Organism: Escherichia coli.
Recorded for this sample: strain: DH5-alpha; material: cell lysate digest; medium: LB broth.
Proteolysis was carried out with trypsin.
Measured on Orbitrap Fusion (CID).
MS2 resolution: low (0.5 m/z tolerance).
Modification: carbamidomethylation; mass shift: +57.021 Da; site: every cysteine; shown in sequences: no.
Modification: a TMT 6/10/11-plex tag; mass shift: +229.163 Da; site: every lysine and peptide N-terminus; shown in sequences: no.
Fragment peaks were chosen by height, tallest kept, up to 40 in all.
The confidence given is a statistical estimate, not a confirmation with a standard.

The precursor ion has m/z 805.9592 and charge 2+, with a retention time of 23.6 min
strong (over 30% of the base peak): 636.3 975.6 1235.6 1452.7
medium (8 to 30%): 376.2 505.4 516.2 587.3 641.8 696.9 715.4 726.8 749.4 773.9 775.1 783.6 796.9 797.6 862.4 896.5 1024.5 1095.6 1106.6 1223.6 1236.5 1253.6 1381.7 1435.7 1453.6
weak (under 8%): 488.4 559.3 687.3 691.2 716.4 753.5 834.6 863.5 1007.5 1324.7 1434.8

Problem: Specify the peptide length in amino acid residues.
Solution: A total of 10 residues.

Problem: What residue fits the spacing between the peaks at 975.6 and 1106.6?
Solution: Between the peaks lies a gap of 131.0, matching methionine (M), for which the residue mass is 131.0.

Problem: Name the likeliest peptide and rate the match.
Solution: GTQAQFIMEK (0.99)

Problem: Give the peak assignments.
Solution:
  636.3 y3
  975.6 b7
  1235.6 b9
  896.5 y5
  715.4 b5
  862.4 b6
  796.9 precursor-H2O 2+
  749.4 y4
  1095.6 y7
  1106.6 b8
  1024.5 y6
  376.2 y1
  505.4 y2
  516.2 b3
  587.3 b4
  1223.6 y8
  1236.5 b9 13C
  834.6 a6
  1007.5 y6-NH3
  863.5 b6 13C
  1324.7 y9
  687.3 a5
  559.3 a4
  716.4 b5 13C